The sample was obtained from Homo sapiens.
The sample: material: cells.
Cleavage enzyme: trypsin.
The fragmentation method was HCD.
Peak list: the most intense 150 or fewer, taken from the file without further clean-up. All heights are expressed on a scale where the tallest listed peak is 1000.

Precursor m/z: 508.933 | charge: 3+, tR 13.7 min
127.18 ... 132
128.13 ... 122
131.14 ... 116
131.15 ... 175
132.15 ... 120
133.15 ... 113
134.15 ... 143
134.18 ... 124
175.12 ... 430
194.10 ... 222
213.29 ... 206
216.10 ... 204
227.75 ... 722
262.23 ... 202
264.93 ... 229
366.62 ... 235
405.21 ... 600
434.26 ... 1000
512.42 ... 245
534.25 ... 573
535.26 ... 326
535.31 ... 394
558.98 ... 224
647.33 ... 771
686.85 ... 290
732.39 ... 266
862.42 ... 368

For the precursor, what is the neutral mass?
1523.777 Da, where the mass equals 3 times (m/z − 1.00728).

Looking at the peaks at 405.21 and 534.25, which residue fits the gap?
Observed 129.04, residue mass 129.04, matched to glutamate (E).

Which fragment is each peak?
175.12 y1 +R, 405.21 y3 +TE, 534.25 y4 +E, 647.33 y5 +L, 862.42 y7 +SQ, 434.26 b1 +[TMTpro]-E, 535.31 b2 +T, 194.10 y3-H2O++, 732.39 b4-H2O, 216.10 int. QS, 128.13 reporter ion, 131.14 reporter ion, 131.15 reporter ion, 132.15 reporter ion, 133.15 reporter ion, 134.15 reporter ion, 535.26 y4 isotope

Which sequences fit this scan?
[TMTpro]-ETQSQLETER
Confidence in the match: 99%
Other candidates: none